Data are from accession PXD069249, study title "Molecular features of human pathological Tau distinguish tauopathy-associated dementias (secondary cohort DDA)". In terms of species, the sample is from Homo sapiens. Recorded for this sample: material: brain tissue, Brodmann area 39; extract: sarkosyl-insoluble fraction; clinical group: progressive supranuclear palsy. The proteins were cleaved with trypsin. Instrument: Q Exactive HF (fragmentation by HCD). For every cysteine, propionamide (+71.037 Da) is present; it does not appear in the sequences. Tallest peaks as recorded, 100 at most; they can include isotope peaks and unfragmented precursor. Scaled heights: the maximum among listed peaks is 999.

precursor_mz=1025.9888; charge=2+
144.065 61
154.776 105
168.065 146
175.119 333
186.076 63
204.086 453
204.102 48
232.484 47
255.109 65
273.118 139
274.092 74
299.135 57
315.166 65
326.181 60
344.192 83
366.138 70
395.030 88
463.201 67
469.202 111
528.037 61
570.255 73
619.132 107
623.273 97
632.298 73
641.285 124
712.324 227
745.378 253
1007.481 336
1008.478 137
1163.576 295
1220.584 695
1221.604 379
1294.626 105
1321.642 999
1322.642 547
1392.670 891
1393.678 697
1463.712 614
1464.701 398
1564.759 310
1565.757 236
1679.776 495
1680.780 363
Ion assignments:
175.119 y1
255.109 b4-H2O
273.118 b4
315.166 int. TGGV
469.202 b6-H2O
570.255 b7-H2O
632.298 y5
641.285 b8-H2O
712.324 b9-H2O
745.378 y6
1007.481 y8
1008.478 y8 M+1
1163.576 y10
1220.584 y11
1321.642 y12
1322.642 y12 M+1
1392.670 y13
1393.678 y13 M+1
1463.712 y14
1564.759 y15
1565.757 y15 M+1
1679.776 y16
1680.780 y16 M+1
Rank 1: GTGGVDTAATGGVFDIS[+27.9949]NLDR (prob. 85%)
Modified residues: formylation on S17
Theoretical neutral mass: 2049.9603 Da
Precursor mass error: +1.3 ppm
Backbone bonds with an ion: 12 of 20
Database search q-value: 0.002
Taxon: Homo sapiens
Measured neutral mass: 2049.963 Da
Order taken from the database: G1-G4, G12-V13, F14-D15, S17-D20